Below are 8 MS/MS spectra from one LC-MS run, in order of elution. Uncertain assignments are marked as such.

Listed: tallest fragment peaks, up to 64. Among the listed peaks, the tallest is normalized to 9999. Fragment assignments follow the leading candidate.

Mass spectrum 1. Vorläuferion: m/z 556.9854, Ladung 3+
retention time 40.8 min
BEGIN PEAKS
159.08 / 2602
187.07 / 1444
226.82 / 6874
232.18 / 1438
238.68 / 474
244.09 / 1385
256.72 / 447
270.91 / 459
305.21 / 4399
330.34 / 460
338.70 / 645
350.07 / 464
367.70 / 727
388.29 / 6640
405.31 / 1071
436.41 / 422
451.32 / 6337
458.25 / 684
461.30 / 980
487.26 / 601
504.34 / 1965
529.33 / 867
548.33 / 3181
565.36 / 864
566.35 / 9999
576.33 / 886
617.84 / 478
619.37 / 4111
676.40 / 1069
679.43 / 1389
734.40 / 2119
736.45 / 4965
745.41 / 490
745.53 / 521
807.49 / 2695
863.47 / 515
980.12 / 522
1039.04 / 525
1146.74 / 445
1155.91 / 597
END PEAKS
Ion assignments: 451.32 (y1); 566.35 (y2); 679.43 (y3); 736.45 (y4); 807.49 (y5); 187.07 (b2); 619.37 (b3); 734.40 (b4); 367.70 (b4 2+); 548.33 (y2-H2O); 458.25 (b6-H2O 2+); 159.08 (a2); 244.09 (int. DQ); 504.34 (int. AK[TMTpro]); 676.40 (int. K[TMTpro]DQ); 305.21 (whole tag)
Likeliest peptide: DAK[TMTpro]DQAGIDK[TMTpro]
Confidence: 0.99
Cleavages seen: 8 of 9
Order not shown by the fragments: D1-A2

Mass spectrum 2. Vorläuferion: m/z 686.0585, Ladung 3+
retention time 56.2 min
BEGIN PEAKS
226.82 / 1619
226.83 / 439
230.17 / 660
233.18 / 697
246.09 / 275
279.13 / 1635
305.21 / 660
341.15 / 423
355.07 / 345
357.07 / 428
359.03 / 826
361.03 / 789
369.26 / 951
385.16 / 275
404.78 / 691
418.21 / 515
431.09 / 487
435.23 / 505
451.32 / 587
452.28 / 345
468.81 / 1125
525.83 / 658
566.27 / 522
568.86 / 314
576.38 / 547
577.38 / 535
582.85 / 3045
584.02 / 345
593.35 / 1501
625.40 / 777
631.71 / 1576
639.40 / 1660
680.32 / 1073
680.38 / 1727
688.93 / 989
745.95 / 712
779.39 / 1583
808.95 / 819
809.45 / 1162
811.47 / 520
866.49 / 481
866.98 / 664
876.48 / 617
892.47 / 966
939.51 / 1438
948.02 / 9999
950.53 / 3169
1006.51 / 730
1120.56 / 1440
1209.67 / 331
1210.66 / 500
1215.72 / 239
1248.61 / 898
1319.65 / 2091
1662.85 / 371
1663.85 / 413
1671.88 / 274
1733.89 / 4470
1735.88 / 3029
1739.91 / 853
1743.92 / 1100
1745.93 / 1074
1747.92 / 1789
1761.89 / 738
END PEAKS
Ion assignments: 279.13 (y2); 435.23 (y3); 566.27 (y4); 680.32 (y5); 779.39 (y6); 892.47 (y7); 1006.51 (y8); 1120.56 (y9); 1248.61 (y10); 1319.65 (y11); 369.26 (b1 2+); 404.78 (b2 2+); 468.81 (b3 2+); 525.83 (b4 2+); 582.85 (b5 2+); 639.40 (b6 2+); 688.93 (b7 2+); 745.95 (b8 2+); 811.47 (b9 2+); 418.21 (y3-NH3); 680.38 (prec-NH3 3+); 305.21 (whole tag)
Likeliest peptide: [TMTpro]-K[TMTpro]AQNNIVNMRPY
Confidence: 0.99
Cleavages seen: 10 of 11
Order not shown by the fragments: P11-Y12

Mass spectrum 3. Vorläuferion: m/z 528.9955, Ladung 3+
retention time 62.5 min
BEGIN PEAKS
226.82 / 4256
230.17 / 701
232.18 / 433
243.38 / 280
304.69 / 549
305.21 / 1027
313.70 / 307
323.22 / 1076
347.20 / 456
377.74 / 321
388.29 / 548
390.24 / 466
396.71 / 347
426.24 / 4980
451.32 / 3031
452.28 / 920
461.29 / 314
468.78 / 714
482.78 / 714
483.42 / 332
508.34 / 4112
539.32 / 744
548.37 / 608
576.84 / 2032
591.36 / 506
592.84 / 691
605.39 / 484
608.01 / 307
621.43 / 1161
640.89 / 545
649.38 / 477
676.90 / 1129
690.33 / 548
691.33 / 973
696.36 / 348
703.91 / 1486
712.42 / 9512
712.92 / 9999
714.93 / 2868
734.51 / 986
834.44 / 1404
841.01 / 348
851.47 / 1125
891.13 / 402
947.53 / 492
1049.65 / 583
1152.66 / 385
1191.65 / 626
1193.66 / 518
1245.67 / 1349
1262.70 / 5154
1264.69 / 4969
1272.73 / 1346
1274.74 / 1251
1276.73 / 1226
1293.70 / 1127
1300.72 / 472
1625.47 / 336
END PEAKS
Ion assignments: 451.32 (y1); 508.34 (y2); 621.43 (y3); 734.51 (y4); 452.28 (b1); 304.69 (b2 2+); 851.47 (b4); 426.24 (b4 2+); 482.78 (b5 2+); 539.32 (b6 2+); 591.36 (b2-NH3); 834.44 (b4-NH3); 947.53 (b5-NH3); 305.21 (whole tag)
Likeliest peptide: [TMTpro]-FRQN[Deamidated]LLGK[TMTpro]
Confidence: 0.70
Other contenders: [TMTpro]-FRQ[Deamidated]NLLGK[TMTpro] (0.30)
The doubt is over which residue is modified.

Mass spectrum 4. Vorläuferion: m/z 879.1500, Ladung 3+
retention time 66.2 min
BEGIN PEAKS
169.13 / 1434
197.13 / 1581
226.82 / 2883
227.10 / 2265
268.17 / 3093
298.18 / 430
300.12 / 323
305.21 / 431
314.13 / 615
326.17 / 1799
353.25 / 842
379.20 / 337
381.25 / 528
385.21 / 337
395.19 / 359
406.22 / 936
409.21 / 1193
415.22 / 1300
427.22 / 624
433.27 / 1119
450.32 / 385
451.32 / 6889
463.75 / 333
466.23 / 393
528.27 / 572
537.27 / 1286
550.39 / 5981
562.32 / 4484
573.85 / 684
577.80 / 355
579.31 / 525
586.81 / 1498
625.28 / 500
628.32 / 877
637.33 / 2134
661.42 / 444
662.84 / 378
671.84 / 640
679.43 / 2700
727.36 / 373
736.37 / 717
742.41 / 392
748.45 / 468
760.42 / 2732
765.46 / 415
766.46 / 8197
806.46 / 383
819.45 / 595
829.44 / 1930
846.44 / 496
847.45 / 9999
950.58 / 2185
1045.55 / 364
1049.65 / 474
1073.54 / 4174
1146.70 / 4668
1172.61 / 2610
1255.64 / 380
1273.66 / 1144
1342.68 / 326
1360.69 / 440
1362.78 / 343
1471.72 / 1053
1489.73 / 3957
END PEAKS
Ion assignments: 451.32 (y1); 550.39 (y2); 679.43 (y3); 766.46 (y4); 950.58 (y6); 1049.65 (y7); 1146.70 (y8); 573.85 (y8 2+); 1362.78 (y10); 433.27 (b1); 562.32 (b2); 760.42 (b4); 847.45 (b5); 1073.54 (b7); 1172.61 (b8); 1273.66 (b9); 1360.69 (b10); 1489.73 (b11); 661.42 (y3-H2O); 748.45 (y4-H2O); 742.41 (b4-H2O); 829.44 (b5-H2O); 1255.64 (b9-H2O); 1342.68 (b10-H2O); 1471.72 (b11-H2O); 819.45 (a5); 1045.55 (a7); 169.13 (int. PV-CO); 197.13 (int. PV); 227.10 (int. EP); 268.17 (int. PVA); 314.13 (int. SPE); 326.17 (int. PEV); 381.25 (int. PVAI); 427.22 (int. PEVT); 305.21 (whole tag)
Likeliest peptide: [TMTpro]-QEPTSPEVTSEPVAISEVK[TMTpro]
Confidence: 0.99
Cleavages seen: 15 of 18
Order not shown by the fragments: P3-T4, P6-E7, A14-I15

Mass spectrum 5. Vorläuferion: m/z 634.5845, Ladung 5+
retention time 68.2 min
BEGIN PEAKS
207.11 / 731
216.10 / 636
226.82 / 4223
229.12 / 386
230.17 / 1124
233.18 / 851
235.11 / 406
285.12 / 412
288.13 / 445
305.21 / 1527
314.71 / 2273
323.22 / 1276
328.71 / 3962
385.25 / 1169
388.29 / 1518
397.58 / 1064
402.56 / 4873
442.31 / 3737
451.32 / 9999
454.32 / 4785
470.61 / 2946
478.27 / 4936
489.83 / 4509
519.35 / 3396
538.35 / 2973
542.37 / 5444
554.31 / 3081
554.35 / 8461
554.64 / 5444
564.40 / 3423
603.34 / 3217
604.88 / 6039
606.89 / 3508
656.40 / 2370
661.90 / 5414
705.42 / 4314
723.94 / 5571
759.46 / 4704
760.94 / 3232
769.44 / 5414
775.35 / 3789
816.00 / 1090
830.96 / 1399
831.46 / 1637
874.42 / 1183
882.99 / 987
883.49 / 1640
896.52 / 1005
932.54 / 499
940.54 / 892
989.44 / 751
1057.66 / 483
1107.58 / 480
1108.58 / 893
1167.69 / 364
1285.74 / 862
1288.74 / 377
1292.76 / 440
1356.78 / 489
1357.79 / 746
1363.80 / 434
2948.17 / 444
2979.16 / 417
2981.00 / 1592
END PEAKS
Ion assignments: 451.32 (y1); 442.31 (y2 2+); 542.37 (y4 2+); 606.89 (y5 2+); 723.94 (y7 2+); 759.46 (y8 2+); 816.00 (y9 2+); 454.32 (b3 2+); 489.83 (b4 2+); 554.35 (b5 2+); 604.88 (b6 2+); 661.90 (b7 2+); 705.42 (b8 2+); 769.44 (b9 2+); 760.94 (b9-NH3 2+); 207.11 (int. SF-CO); 216.10 (int. TN); 235.11 (int. SF); 305.21 (whole tag)
Likeliest peptide: [TMTpro]-K[TMTpro]AVAETNSQLASFESIK[TMTpro]K[TMTpro] with an M+1 precursor
Confidence: 0.99
Cleavages seen: 13 of 17
Order not shown by the fragments: K1-V3, S12-F13, S15-I16

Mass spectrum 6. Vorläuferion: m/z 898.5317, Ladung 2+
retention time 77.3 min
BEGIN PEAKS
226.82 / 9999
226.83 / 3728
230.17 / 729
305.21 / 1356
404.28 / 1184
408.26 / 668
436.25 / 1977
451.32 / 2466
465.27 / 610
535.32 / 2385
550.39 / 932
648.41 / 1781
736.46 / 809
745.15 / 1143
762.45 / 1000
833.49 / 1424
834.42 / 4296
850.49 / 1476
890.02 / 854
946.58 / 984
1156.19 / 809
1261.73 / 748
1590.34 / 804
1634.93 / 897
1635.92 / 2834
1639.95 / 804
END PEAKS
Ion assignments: 451.32 (y1); 550.39 (y2); 736.46 (y4); 850.49 (y5); 1261.73 (y9); 436.25 (b1); 535.32 (b2); 648.41 (b3); 762.45 (b4); 833.49 (b5); 946.58 (b6); 408.26 (a1); 890.02 (prec-NH3 2+); 305.21 (whole tag)
Likeliest peptide: [TMTpro]-MVINALNAN[Deamidated]VK[TMTpro]
Confidence: 0.85
Other contenders: [TMTpro]-MVINALN[Deamidated]ANVK[TMTpro] (0.05)
The doubt is over which residue is modified.
Cleavages seen: 9 of 10
Order not shown by the fragments: A8-N9

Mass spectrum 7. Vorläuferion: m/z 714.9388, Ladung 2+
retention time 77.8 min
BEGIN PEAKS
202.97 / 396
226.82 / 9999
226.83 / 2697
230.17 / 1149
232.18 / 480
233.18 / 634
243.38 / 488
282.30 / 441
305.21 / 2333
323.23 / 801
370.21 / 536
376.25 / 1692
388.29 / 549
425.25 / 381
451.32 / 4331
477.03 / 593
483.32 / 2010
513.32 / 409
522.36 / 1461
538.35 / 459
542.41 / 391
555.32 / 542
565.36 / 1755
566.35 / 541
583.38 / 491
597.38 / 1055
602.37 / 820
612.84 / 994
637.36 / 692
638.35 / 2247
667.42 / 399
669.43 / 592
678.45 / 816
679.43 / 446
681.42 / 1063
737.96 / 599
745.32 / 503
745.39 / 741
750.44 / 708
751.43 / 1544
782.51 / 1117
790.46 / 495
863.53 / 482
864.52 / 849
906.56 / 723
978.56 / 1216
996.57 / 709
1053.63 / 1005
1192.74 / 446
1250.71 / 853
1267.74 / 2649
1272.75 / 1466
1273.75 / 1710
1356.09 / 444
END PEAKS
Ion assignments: 451.32 (y1); 565.36 (y2); 678.45 (y3); 906.56 (y5); 1053.63 (y6); 376.25 (b1); 638.35 (b3); 751.43 (b4); 864.52 (b5); 978.56 (b6); 305.21 (whole tag)
Likeliest peptide: [TMTpro]-AFN[Deamidated]LLNK[TMTpro]
Confidence: 0.90
Other contenders: [TMTpro]-AFNLLN[Deamidated]K[TMTpro] (0.10)
The doubt is over which residue is modified.
Cleavages seen: 6 of 6
Order not shown by the fragments: none

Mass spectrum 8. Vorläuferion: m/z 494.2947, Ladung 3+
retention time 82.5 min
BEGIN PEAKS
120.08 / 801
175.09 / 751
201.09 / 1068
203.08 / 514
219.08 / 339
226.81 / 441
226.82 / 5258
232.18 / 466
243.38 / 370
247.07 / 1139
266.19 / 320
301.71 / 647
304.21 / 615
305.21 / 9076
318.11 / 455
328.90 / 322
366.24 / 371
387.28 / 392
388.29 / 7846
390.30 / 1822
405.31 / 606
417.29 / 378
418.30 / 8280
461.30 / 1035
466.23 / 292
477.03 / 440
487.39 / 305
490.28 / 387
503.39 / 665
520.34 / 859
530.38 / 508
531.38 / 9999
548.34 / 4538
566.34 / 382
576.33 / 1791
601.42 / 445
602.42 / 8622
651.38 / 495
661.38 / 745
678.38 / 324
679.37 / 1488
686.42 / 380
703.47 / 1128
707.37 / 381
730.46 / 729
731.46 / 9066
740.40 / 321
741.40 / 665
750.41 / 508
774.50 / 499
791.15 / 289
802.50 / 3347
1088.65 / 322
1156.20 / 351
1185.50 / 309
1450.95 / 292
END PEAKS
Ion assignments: 548.34 (y2); 679.37 (y3); 750.41 (y4); 418.30 (b1); 531.38 (b2); 602.42 (b3); 731.46 (b4); 802.50 (b5); 390.30 (a1); 503.39 (a2); 703.47 (a4); 774.50 (a5); 175.09 (int. AM-CO); 201.09 (int. AE); 203.08 (int. AM); 305.21 (whole tag)
Likeliest peptide: [TMTpro]-LIAEAMD[Dehydrated]K[TMTpro]
Confidence: 0.90
Cleavages seen: 6 of 7
Order not shown by the fragments: D7-K8

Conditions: Proteolysis was carried out with trypsin. The instrument used was Orbitrap Fusion Lumos.